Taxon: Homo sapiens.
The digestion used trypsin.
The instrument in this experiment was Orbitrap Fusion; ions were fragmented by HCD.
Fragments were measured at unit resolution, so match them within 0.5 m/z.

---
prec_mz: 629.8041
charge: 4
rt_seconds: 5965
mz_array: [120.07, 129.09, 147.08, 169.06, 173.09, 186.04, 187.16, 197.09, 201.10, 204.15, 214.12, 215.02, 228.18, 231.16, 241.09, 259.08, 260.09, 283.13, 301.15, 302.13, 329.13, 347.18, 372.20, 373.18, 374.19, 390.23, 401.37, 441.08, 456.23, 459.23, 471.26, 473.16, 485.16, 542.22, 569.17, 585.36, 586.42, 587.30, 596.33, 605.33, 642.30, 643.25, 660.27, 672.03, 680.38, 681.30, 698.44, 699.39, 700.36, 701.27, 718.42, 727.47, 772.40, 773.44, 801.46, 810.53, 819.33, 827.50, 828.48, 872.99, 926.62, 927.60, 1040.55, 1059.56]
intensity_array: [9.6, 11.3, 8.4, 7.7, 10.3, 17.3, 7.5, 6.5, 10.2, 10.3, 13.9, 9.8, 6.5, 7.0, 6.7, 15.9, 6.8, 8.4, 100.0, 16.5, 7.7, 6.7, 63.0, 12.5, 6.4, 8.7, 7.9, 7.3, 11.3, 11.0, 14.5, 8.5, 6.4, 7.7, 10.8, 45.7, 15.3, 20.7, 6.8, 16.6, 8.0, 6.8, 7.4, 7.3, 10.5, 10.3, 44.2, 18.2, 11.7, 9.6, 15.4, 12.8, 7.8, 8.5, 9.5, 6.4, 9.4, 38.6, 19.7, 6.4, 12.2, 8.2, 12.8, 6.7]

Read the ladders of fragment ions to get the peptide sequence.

Converting the precursor at m/z 629.8041 (4+) to neutral mass gives 2515.187 Da.

Series: y; read from: C-terminus; start: water plus a proton (19.018):
y1 147.08: +128.06 = K/Q
y2 204.15: +57.07 = G
y3 301.15: +97.00 = P
y4 372.20: +71.05 = A
y5 471.26: +99.06 = V
y6 585.36: +114.10 = N
y7 698.44: +113.08 = L/I
y8 827.50: +129.06 = E
y9 926.62: +99.12 = V
y10 1040.55: +113.93 = N
Gap from the last y ion to MH+: 1475.64 = an open gap

Beginning at a proton (1.007), read the b ions from the N-terminus:
b2 259.08: +258.07 = a gap consistent with E + E
b3 390.23: +131.15 = M
b5 605.33: +215.10 = a gap consistent with K/Q + S, or N + T
b6 718.42: +113.09 = L/I
b7 819.33: +100.91 = T

Joining the ladders at b 819.33 and y 1040.55: 657.32 = an open gap

Combined: {258.07}M{215.10}LT{657.32}NVELNVAPG(K/Q). These steps give only the mass of each gap. Read L as L or I.

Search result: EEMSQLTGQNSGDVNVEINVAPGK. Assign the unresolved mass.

EE accounts for the 258.07 gap (calc. 258.085).
SQ accounts for the 215.10 gap (calc. 215.091).
GQNSGDV accounts for the 657.32 gap (calc. 657.272).
Calculated mass 2515.186 Da; observed 2515.187 Da.

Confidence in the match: 99%
Assignments: y1-H2O 129.09, y1 147.08, y2 204.15, a2 231.16, b2-H2O 241.09, b2 259.08, y3-H2O 283.13, y3 301.15, y4 372.20, y4 isotope 373.18, b3 390.23, b4-H2O 459.23, y5 471.26, y6 585.36, y6 isotope 586.42, b5-H2O 587.30, b5 605.33, y7-H2O or b13-H2O^2 680.38, y7 698.44, y7 isotope 699.39, b6 718.42, b7-H2O 801.46, y8-NH3 810.53, b7 819.33, y8 827.50, y8 isotope 828.48, y9 926.62, y9 isotope 927.60, y10 1040.55